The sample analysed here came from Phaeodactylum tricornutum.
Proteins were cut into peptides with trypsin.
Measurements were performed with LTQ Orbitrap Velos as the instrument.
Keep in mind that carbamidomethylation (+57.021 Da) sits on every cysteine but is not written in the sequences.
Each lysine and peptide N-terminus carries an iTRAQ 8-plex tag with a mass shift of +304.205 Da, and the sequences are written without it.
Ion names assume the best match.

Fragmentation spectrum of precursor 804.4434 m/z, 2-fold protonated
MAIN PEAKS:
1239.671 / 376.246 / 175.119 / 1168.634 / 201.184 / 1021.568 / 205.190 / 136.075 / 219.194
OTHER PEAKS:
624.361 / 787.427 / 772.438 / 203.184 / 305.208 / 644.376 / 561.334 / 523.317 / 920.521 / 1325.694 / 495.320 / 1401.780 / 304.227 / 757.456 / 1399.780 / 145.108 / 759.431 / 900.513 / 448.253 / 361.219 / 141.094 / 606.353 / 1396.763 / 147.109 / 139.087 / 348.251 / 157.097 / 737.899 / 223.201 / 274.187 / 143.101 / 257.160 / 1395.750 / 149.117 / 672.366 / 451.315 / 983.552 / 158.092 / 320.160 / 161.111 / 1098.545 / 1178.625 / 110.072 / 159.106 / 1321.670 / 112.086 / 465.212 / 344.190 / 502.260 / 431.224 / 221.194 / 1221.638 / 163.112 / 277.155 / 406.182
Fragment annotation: Imm-R-NH3 112.09, Imm-Y 136.08, y1-NH3 158.09, y1 175.12, y2-NH3 257.16, y2 274.19, y3-NH3 344.19, a1 348.25, y3 361.22, b1 376.25, y4-NH3 431.22, y4 448.25, a2 495.32, b2 523.32, y5 561.33, b3-H2O 606.35, b3 624.36, y6-CH4SO 644.38, y7-CH4SO 757.46, a4 759.43, parent-CH4SO(2+) 772.44, b4 787.43, b5 900.51, y8-CH4SO 920.52, b6-CH4SO 983.55, y9-CH4SO 1021.57, y10-CH4SO 1168.63
Ranked matches:
- AFTYLM(+15.99)LSSVR - near certain
Mods: oxidation on M6
Chemical formula: C66[13C]7H118N17[15N]O20S
Explained intensity: 50%
Bond coverage: 10 of 10
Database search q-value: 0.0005
Protein: Cytochrome b-c1 complex subunit Rieske, mitochondrial (PTTT1_LOCUS38781, A0A8J9TBG7)
Position in protein: 17-27
Organism: Phaeodactylum tricornutum